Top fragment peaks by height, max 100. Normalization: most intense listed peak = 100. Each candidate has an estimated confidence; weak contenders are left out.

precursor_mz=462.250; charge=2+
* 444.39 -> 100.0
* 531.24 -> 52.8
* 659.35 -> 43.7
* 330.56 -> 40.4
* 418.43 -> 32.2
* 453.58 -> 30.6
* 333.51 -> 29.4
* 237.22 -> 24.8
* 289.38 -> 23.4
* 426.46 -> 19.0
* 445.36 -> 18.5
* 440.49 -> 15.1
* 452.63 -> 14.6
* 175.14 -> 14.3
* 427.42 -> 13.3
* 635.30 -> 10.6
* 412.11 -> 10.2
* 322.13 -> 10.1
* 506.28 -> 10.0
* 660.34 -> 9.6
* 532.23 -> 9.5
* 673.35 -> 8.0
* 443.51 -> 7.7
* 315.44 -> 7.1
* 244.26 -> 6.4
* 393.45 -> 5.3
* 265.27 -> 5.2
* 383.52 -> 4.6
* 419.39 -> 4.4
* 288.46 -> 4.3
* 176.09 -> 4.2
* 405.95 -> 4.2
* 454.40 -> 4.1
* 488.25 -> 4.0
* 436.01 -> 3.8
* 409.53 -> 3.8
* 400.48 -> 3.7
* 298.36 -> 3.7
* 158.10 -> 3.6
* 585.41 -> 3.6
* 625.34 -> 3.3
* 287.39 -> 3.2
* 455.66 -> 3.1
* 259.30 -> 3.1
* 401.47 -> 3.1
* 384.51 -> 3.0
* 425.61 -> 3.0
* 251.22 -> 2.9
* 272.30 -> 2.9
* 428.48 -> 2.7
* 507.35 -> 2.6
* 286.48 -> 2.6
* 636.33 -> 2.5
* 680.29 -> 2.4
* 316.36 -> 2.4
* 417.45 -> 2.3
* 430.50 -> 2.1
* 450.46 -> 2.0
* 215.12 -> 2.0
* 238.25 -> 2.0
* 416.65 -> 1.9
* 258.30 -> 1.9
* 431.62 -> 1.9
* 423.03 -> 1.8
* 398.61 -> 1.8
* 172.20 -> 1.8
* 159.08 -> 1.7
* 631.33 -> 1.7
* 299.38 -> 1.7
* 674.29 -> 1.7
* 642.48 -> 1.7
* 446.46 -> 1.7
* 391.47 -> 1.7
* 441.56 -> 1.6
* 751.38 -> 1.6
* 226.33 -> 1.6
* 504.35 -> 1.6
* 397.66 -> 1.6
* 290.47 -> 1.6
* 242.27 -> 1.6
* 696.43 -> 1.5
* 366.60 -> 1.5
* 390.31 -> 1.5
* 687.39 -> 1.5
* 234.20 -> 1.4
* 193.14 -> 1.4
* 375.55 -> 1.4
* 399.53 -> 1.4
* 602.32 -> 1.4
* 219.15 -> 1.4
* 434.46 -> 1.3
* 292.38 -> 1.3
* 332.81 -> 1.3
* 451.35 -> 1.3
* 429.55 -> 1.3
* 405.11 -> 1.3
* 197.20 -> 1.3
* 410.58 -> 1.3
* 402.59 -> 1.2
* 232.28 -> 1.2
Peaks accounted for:
m/z 531.24: y4
m/z 659.35: y5
m/z 330.56: y5^2
m/z 453.58: precursor-H2O^2
m/z 237.22: a2
m/z 175.14: y1
m/z 635.30: b5
m/z 506.28: b4
m/z 660.34: y5 M+1
m/z 532.23: y4 M+1
m/z 488.25: b4-H2O
m/z 158.10: y1-NH3
m/z 507.35: b4 M+1
m/z 636.33: b5 M+1
Top hit: TYKIENR
ID confidence: 0.99
Modifications: none; Elemental formula: C40H66N12O13; Monoisotopic mass: 922.4872 Da; Explained intensity: 35%; Cleavages seen: 5 of 6; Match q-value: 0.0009; Protein's organism: Bemisia tabaci

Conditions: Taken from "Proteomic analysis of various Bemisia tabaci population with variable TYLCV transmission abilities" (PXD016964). The sample was obtained from Bemisia tabaci. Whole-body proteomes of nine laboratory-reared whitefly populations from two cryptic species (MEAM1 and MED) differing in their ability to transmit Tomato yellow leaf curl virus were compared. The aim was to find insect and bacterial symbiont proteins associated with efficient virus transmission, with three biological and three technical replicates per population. Recorded for this sample: material: whole adult insects; medium: cotton seedlings. The peptides come from proteins digested with trypsin. The instrument used was LTQ Orbitrap Velos. MS2 resolution: low (0.5 m/z tolerance).